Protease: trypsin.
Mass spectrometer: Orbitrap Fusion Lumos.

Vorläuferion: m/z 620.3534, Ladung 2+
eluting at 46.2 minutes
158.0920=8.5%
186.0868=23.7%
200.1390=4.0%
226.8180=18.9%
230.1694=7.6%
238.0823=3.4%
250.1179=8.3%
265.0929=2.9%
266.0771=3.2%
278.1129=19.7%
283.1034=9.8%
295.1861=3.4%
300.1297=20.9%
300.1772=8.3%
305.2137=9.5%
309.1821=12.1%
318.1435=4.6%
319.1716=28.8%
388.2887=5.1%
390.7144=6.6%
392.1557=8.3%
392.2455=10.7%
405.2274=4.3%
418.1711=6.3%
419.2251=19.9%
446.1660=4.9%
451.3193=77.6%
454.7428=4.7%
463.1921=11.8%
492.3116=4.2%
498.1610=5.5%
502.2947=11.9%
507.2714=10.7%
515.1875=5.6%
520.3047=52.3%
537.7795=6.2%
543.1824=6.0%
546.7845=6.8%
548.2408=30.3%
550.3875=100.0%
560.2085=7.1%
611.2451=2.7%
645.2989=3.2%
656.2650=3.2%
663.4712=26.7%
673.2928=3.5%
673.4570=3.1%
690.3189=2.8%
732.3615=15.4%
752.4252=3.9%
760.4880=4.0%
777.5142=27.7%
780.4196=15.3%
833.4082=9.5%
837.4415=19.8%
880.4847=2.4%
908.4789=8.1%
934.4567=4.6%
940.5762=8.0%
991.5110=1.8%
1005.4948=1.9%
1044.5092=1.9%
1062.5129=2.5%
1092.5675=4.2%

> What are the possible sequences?
NANYNIVK(+304.21)
Confidence in the match: 99%
Other possibilities: n/a

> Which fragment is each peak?
a2 at 158.0920 | b2 at 186.0868 | internal NY-28 at 250.1179 | internal NY at 278.1129 | b3-17 at 283.1034 | b3 at 300.1297 | whole tag at 305.2137 | internal NYN at 392.1557 | b4-17 at 446.1660 | y1 at 451.3193 | b4 at 463.1921 | y2 at 550.3875 | b5-17 at 560.2085 | y3 at 663.4712 | b6-17 at 673.2928 | b6 at 690.3189 | y4-17 at 760.4880 | y4 at 777.5142 | y5 at 940.5762

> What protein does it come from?
Peptide methionine sulfoxide reductase MsrA (msrA, Q6MP12), residues 73 to 80.